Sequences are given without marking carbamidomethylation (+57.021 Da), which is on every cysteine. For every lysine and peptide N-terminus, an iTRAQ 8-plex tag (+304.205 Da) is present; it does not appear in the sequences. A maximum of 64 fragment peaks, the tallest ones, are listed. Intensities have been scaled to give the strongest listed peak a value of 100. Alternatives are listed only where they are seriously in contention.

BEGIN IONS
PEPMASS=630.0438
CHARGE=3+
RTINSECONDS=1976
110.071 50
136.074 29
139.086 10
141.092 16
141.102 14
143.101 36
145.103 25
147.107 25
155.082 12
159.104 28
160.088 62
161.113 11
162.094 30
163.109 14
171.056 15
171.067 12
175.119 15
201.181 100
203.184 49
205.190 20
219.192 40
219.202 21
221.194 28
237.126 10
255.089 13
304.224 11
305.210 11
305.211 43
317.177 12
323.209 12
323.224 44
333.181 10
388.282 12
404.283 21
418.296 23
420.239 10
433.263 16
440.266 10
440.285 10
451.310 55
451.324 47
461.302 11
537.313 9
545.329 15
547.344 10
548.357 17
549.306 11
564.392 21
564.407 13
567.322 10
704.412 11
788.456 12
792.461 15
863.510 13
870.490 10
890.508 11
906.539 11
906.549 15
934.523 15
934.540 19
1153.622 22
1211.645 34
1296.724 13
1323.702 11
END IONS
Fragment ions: 136.07 = imm. Y, 305.21 = whole tag, 451.32 = y1, 545.33 = b2-NH3, 549.31 = b7++, 564.41 = y2, 863.51 = b5, 906.55 = a6, 934.54 = b6, 1211.65 = b9
Proposed peptides: {"RTPFGAYGGLLK": "fairly high"}
Modified residues: only the fixed ones
Elemental formula: C74[13C]14H142N22[15N]2O21
Theoretical neutral mass: 1887.1192 Da
Bonds covered: 6 of 11
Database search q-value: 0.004
Protein match: 3-ketoacyl-CoA thiolase, mitochondrial (Acaa2, Q8BWT1)
Order not fixed by the main ion series: R1-G5

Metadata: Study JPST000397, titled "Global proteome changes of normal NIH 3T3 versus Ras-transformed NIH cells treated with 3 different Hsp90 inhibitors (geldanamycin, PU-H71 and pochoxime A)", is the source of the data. Source species: Mus musculus. Experimental condition: material: cultured fibroblast cells; time: 24 h treatment; medium: DMEM with 10% fetal bovine serum; mixed in run: normal NIH-3T3 and Ras-transformed NIH-3T3 cells treated with vehicle (DMSO), geldanamycin, PU-H71 or pochoxime A. Enzyme used for proteolysis: trypsin. Instrument | TripleTOF 5600.